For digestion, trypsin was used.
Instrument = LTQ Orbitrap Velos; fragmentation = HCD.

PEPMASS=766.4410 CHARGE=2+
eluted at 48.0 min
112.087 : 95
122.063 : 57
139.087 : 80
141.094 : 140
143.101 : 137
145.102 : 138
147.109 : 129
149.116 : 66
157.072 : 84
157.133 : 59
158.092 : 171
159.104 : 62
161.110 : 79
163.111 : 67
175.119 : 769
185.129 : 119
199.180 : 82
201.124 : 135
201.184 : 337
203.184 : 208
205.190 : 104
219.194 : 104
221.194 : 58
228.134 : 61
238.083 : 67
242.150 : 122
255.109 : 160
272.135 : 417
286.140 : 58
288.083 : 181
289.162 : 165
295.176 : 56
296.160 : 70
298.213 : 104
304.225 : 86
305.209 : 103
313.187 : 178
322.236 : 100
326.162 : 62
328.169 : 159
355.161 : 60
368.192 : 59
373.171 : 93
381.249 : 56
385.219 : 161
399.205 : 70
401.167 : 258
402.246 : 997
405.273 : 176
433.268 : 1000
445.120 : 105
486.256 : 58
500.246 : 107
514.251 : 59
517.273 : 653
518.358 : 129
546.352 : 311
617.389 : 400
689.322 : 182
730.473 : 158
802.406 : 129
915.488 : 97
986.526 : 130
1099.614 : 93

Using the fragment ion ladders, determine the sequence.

The precursor ion (m/z 766.4410, charge 2+) has a neutral mass of 1530.867 Da.

y ladder from the C-terminus, baseline water + proton = 19.018:
y1 175.119: +156.101 = R
y2 289.162: +114.043 = N
y3 402.246: +113.084 = L/I
y4 517.273: +115.027 = D
y6 689.322: +172.049 = possibly D + G (order not shown)
y7 802.406: +113.084 = L/I
y8 915.488: +113.082 = L/I
y9 986.526: +71.038 = A
y10 1099.614: +113.088 = L/I
Between the last y ion and the whole peptide (MH+): 432.26 = Q with the terminal +304.21

b series | from N-terminus | start H+ (1.007):
b1 433.268: +432.261 = Q with the terminal +304.21
b2 546.352: +113.084 = L/I
b3 617.389: +71.037 = A
b4 730.473: +113.084 = L/I

Together the steps give (+304.21)-QLALL[172.049 Da]DLNR, with each open stretch written as its mass. L is written for L/I.

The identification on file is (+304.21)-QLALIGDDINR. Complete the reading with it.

The gap of 172.049 is GD, calculated 172.048.
Its calculated mass is 1530.867 Da, and the precursor gives 1530.867.

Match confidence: very strong
Assigned peaks: {"imm. R-NH3": 112.087, "int. LA-CO": 157.133, "y1-NH3": 158.092, "y1": 175.119, "int. LA": 185.129, "int. IN": 228.134, "y2-NH3": 272.135, "int. IGD": 286.140, "int. GDD": 288.083, "y2": 289.162, "int. LAL": 298.213, "cleaved tag": 305.209, "y3-NH3": 385.219, "int. IGDD": 401.167, "y3": 402.246, "a1": 405.273, "b1": 433.268, "y4-NH3": 500.246, "y4": 517.273, "a2": 518.358, "b2": 546.352, "b3": 617.389, "y6": 689.322, "b4": 730.473, "y7": 802.406, "y8": 915.488, "y9": 986.526, "y10": 1099.614}